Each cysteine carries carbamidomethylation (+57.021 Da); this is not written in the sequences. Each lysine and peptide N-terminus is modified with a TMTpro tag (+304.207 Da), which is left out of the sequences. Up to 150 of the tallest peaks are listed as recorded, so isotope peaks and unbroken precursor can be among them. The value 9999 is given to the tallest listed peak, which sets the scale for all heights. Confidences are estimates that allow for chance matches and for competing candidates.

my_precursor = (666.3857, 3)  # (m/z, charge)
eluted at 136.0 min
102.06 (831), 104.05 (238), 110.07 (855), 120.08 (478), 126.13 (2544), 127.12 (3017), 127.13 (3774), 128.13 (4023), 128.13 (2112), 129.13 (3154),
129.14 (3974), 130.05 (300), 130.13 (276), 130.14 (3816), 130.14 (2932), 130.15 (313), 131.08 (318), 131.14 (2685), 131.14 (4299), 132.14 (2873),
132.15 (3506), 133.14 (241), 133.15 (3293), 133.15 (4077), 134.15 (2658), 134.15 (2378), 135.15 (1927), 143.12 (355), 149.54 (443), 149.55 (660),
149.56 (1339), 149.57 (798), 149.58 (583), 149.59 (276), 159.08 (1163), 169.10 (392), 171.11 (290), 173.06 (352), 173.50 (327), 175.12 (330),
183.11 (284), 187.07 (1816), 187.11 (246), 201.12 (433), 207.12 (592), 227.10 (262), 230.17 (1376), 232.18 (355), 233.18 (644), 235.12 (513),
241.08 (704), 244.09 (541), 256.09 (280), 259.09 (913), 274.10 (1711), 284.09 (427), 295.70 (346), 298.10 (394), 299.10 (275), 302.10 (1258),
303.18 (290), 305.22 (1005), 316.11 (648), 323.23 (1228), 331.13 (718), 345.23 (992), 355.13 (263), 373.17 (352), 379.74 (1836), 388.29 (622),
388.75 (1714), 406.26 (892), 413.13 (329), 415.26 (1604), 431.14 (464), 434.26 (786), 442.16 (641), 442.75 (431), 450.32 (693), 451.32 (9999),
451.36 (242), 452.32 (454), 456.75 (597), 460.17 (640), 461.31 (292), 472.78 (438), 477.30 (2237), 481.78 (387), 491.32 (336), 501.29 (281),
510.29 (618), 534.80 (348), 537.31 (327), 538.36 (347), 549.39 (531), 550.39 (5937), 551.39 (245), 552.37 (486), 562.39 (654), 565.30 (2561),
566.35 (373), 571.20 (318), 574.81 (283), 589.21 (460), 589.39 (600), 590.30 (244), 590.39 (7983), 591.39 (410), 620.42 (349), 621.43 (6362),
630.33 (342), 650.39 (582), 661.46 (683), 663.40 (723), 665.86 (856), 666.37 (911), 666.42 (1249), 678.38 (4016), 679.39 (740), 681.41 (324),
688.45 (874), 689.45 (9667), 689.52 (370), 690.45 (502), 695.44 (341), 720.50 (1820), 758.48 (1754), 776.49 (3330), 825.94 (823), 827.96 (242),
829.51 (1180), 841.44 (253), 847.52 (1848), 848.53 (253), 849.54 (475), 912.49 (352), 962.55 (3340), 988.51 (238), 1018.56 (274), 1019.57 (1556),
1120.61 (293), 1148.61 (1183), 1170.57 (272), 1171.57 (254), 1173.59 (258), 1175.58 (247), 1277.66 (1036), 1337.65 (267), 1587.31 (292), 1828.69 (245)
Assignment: TALVSADGEEVAVK, 99%
Formula: C75[13C]14H151N17[15N]4O29
Calculated mass: 1996.1338 Da
Mass error: +0.8 ppm
Backbone bonds with an ion: 13 of 13
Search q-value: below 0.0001
From protein: Lamin-B2 (Lmnb2, P21619)
Position in protein: 538-551
Protein's organism: Mus musculus
Order taken from the database: none
Fragment assignments: 451.32 -> y1, 689.45 -> b4, 590.39 -> b3, 621.43 -> y3, 550.39 -> y2, 131.14 -> tag reporter, 133.15 -> tag reporter, 128.13 -> tag reporter, 129.14 -> tag reporter, 130.14 -> tag reporter, 127.13 -> tag reporter, 132.15 -> tag reporter, 962.55 -> b7, 776.49 -> b5, 133.15 -> tag reporter, 129.13 -> tag reporter, 127.12 -> tag reporter, 130.14 -> tag reporter, 132.14 -> tag reporter, 131.14 -> tag reporter, 134.15 -> tag reporter, 126.13 -> tag reporter, 134.15 -> tag reporter, 477.30 -> b2, 128.13 -> tag reporter, 135.15 -> tag reporter, 847.52 -> b6, 720.50 -> y4, 187.07 -> int AD, 758.48 -> b5-H2O, 274.10 -> int SAD, 1019.57 -> b8, 302.10 -> int DGE, 1148.61 -> b9, 829.51 -> b6-H2O, 159.08 -> int SA, 1277.66 -> b10, 305.22 -> intact tag, 259.09 -> int EE, 406.26 -> b1, 102.06 -> imm E, 331.13 -> int SADG, 241.08 -> int EE-H2O, 661.46 -> a4, 562.39 -> a3, 316.11 -> int GEE, 244.09 -> int ADG, 690.45 -> b4 isotope, 849.54 -> y5, 431.14 -> int DGEE, 452.32 -> y1 isotope, 284.09 -> int DGE-H2O, 591.39 -> b3 isotope, 298.10 -> int GEE-H2O, 169.10 -> int VS-H2O, 143.12 -> int VA-CO, 373.17 -> int VSAD, 173.06 -> int DG, 131.08 -> int SA-CO, 130.15 -> tag reporter, 171.11 -> int VA, 256.09 -> int SAD-H2O, 130.13 -> tag reporter, 848.53 -> b6 isotope, 187.11 -> int VS, 551.39 -> y2 isotope, 133.14 -> tag reporter

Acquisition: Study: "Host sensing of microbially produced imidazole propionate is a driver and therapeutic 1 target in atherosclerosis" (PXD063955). Sample species: Mus musculus. Enzyme: trypsin. The peptide ions were fragmented by HCD; the mass spectrometer was Orbitrap Fusion.